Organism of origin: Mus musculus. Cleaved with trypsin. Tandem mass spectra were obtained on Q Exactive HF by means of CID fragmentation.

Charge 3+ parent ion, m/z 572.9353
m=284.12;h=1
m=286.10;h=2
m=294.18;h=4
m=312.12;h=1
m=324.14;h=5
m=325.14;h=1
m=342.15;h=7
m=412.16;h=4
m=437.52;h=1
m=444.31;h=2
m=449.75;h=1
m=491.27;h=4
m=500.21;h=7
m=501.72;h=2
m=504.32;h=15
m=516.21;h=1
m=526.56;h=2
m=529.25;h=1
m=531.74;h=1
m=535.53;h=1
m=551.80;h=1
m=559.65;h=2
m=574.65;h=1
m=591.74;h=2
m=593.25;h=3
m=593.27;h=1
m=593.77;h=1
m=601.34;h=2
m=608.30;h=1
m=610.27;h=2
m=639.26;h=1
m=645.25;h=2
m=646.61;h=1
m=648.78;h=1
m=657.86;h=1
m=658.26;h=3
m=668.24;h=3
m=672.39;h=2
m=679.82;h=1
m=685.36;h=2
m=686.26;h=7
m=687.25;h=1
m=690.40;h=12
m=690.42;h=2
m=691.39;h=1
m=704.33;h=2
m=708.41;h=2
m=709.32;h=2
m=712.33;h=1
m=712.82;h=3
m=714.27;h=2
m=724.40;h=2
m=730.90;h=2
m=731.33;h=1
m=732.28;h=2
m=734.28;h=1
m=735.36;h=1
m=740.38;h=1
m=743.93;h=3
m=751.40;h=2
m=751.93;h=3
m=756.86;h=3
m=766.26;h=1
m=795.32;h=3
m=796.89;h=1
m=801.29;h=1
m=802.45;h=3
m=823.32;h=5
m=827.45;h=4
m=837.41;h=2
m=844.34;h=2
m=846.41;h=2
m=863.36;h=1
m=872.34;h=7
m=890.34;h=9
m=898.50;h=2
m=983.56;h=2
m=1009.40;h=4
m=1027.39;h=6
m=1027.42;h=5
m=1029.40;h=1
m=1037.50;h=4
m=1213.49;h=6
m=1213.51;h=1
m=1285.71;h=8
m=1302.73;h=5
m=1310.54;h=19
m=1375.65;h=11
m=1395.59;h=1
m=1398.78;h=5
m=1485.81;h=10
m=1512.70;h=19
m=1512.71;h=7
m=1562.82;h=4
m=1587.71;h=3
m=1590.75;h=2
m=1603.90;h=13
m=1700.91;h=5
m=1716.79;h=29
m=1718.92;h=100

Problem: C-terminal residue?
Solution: K, lysine.

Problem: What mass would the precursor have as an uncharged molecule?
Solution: 1715.784 Da, obtained as 3 × (m/z − 1.00728).

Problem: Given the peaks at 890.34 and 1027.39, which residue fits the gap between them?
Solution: Gap 137.05: histidine (H), residue mass 137.06.

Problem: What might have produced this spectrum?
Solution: GFHC[Carbamidomethyl]E[Methyl]SSAHWPIFK
Probability correct: 90%

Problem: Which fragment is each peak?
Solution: 294.18: y2, 504.32: y4, 690.40: y5, 827.45: y6, 898.50: y7, 449.75: y7(2+), 608.30: y10(2+), 1375.65: y11, 1512.71: y12, 756.86: y12(2+), 342.15: b3, 645.25: b5, 732.28: b6, 890.34: b8, 1027.39: b9, 1213.49: b10, 1310.54: b11, 712.33: b12(2+), 679.82: y11-NH3(2+), 324.14: b3-H2O, 714.27: b6-H2O, 801.29: b7-H2O, 872.34: b8-H2O, 1009.40: b9-H2O, 1716.79: precursor